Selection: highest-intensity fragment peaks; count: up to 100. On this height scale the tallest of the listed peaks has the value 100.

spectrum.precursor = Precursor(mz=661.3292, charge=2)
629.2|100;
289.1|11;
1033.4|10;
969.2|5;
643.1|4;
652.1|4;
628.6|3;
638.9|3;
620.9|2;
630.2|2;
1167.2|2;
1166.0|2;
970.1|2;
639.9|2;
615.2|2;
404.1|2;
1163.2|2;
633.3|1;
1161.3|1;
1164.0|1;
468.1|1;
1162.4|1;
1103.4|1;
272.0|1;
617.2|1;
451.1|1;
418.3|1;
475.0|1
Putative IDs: {"(tmtpro)-YFVM(ox)GDNR": 0.90}
Monoisotopic mass: 1320.6457 Da | Share of listed intensity explained: 15% | Cleavages seen: 2 of 7 | Order not fixed by the main ion series: Y1-G5, N7-R8
Peak identities: 289.1: y2 | 404.1: y3 | 1033.4: b6 | 652.1: precursor-H2O 2+

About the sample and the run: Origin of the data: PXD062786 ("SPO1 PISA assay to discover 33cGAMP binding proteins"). Biological source: Bacillus phage SPO1. Experimental condition: material: phage-infected cell lysate; extract: soluble protein after heat treatment (PISA); multiplexed conditions: buffer control, 3′3′-cGAMP 200 µM, 3′3′-cGG 200 µM; heat gradient 48–58 °C. Enzyme: trypsin. Peptides were fragmented with CID and the spectra were recorded on Orbitrap Eclipse. MS2 resolution: low (0.5 m/z tolerance).